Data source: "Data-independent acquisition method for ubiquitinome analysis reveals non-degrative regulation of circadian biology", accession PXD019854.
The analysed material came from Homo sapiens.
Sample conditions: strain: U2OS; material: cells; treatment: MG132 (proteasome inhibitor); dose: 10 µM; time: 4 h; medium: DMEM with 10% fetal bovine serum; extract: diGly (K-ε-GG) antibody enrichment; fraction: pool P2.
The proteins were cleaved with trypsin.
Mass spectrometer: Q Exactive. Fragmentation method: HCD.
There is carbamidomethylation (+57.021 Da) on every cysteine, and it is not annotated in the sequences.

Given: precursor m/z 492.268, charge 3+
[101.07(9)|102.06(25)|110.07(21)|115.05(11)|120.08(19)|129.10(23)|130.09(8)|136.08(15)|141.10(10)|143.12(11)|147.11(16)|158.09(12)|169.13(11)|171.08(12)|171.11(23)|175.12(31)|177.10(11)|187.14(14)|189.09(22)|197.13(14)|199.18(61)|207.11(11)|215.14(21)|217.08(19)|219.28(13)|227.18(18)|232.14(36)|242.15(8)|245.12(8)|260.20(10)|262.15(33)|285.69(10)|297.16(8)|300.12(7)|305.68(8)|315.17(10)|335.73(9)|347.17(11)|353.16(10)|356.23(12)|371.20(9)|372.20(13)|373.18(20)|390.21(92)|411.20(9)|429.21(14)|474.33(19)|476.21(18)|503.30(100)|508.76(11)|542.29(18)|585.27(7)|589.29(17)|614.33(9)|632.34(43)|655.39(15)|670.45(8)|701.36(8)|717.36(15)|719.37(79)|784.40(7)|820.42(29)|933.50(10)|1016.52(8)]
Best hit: LGEK(gg)LTSEIQSR (confidence 99%)
Modified residues: a diglycine remnant of ubiquitin on K4
Calculated mass: 1473.7787 Da
Bond coverage: 9 of 11
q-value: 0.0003
From protein: N-alpha-acetyltransferase 25, NatB auxiliary subunit (NAA25, Q14CX7)
Observed mass: 1473.782 Da
Assigned peaks: 503.30 is y4 | 390.21 is y3 | 719.37 is y6 | 632.34 is y5 | 262.15 is y2 | 175.12 is y1 | 820.42 is y7 | 102.06 is immonium E | 171.11 is b2 | 189.09 is int TS | 215.14 is int LT | 373.18 is y3-NH3 | 217.08 is int SE | 542.29 is b4 | 655.39 is b5 | 197.13 is int LT-H2O | 187.14 is int LT-CO | 429.21 is int GEK(gg) | 372.20 is y3-H2O | 158.09 is y1-NH3 | 356.23 is int K(gg)L | 171.08 is int TS-H2O | 143.12 is a2 | 933.50 is y8 | 411.20 is int GEK(gg)-H2O | 614.33 is y5-H2O | 101.07 is immonium Q | 701.36 is y6-H2O | 242.15 is int IQ | 245.12 is y2-NH3